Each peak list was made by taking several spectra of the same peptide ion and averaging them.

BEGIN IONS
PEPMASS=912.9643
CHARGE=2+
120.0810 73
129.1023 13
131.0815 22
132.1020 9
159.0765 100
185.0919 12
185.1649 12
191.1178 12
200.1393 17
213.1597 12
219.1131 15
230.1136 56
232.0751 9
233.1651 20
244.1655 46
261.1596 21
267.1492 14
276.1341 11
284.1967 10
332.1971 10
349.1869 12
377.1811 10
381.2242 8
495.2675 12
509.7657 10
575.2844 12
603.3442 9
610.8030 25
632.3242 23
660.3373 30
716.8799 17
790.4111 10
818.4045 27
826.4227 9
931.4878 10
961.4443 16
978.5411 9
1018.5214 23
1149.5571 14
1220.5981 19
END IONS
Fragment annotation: 244.1655 is y2 +PK, 381.2242 is y3 +H, 495.2675 is y4 +N, 632.3242 is y5 +H, 818.4045 is y6 +W, 931.4878 is y7 +L, 1018.5214 is y8 +S, 509.7657 is y8^2, 159.0765 is b2 +TG, 230.1136 is b3 +A, 377.1811 is b4 +F, 129.1023 is y1-H2O, 131.0815 is a2, 349.1869 is a4, 185.1649 is internal-LV-CO, 191.1178 is internal-AF-CO, 213.1597 is internal-LV, 219.1131 is internal-AF, 233.1651 is internal-FL-CO, 261.1596 is internal-FL, 276.1341 is internal-GAF, 284.1967 is internal-LVA, 332.1971 is internal-AFL, 120.0810 is immonium F
Peptide matches:
1. TGAFLVAM[Oxidation]SLWHNHPK (0.99)
Mods: oxidation on M8
Elemental formula: C84H125N23O21S
Calculated monoisotopic mass: 1823.9141 Da
Intensity explained: 71%
Backbone bonds with an ion: 10 of 15
Order not shown by the fragments: T1-G2, L5-M8, P15-K16

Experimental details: The sample derives from Escherichia coli. Dissociation method: HCD.